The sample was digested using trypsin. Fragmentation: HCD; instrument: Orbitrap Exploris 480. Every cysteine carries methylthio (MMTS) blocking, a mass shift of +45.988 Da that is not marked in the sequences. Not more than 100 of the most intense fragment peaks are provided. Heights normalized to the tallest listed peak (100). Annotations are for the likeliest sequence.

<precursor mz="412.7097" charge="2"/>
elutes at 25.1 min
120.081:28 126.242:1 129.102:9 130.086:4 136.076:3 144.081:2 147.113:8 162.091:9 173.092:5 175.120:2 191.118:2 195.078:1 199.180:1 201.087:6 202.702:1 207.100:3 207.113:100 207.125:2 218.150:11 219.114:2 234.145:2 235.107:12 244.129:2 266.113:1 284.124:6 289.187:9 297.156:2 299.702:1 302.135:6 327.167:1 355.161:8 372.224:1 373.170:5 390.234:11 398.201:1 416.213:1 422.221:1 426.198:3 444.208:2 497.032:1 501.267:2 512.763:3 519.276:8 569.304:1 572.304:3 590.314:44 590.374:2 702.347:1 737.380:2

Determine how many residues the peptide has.
The peptide has 8 residues.

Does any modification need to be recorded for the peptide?
Negative.

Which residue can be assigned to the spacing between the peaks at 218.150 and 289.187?
With a residue mass of 71.037, alanine (A) matches the gap of 71.037.

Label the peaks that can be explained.
147.11 is y1 | 218.15 is y2 | 289.19 is y3 | 390.23 is y4 | 519.28 is y5 | 590.31 is y6 | 737.38 is y7 | 235.11 is b2 | 129.10 is y1-18 | 130.09 is y1-17 | 372.22 is y4-18 | 501.27 is y5-18 | 572.30 is y6-18 | 207.11 is a2 | 173.09 is TA internal | 191.12 is FA-28 internal | 201.09 is AE internal | 219.11 is FA internal | 244.13 is TAA internal | 284.12 is AET-18 internal | 302.14 is AET internal | 373.17 is AETA internal | 120.08 is imm(F)

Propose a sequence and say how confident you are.
SFAETAAK (99%)

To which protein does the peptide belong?
Spermatogenesis-associated protein 20-like TRX domain-containing protein (AXG93_369s1010, A0A176VST0), residues 565 to 572 (other genes whose proteins hold it: 1).

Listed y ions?
y1, y2, y3, y4, y5, y6 and y7.